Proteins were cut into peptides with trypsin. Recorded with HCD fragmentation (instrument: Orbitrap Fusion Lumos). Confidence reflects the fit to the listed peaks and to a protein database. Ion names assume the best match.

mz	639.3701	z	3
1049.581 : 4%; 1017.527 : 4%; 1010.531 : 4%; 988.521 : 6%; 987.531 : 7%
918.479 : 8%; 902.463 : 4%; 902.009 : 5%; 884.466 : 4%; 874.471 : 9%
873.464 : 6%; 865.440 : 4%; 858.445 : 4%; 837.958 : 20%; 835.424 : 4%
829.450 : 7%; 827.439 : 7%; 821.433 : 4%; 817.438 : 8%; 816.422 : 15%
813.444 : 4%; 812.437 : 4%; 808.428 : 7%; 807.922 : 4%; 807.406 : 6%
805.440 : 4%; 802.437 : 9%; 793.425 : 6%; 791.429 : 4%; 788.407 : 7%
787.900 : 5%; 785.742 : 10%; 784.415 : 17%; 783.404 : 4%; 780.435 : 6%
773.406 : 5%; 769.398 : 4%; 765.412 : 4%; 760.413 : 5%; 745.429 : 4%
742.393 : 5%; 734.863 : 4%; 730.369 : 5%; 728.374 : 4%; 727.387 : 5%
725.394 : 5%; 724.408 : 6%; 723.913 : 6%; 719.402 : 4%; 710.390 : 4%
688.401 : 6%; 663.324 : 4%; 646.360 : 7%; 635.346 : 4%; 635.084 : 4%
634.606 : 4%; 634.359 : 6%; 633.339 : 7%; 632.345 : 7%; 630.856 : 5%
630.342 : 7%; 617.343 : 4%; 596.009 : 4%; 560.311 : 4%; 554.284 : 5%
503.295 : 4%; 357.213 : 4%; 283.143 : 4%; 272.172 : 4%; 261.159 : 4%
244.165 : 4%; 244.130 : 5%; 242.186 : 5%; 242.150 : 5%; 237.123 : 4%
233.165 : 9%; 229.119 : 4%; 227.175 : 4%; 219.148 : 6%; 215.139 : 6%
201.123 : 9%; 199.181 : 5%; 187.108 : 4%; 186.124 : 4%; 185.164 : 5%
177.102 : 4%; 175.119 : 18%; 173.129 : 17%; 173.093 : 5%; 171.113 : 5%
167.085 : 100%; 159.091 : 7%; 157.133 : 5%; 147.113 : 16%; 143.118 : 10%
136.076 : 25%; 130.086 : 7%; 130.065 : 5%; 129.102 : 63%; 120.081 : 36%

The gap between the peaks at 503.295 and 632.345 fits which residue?
Peak-to-peak difference 129.050; matches glutamate (E), residue mass 129.043.

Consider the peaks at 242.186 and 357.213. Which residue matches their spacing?
Taking the difference yields 115.027, in agreement with aspartate (D), residue mass 115.027.

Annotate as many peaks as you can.
imm(F) at 120.081 | y1 at 175.119 | b2 at 242.186 | b3 at 357.213 | y4 at 503.295 | y5 at 632.345 | b6 at 688.401 | y12^2 at 723.913 | y12^2 M+1 at 724.408 | y6 at 745.429 | y13^2 at 780.435 | y14-NH3^2 at 829.450 | y14^2 at 837.958 | y7 at 873.464 | y15^2 at 902.009 | y8 at 987.531

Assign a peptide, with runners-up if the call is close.
LKDLAFLKNQLESLQR (firm)

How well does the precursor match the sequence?
The theoretical m/z is 639.3703, which gives an error of -0.3 ppm.

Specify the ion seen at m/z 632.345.
At m/z 632.345 the ion is y5, which denotes the last 5 residues (ESLQR), charge 1+.

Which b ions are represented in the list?
b2, b3 and b6.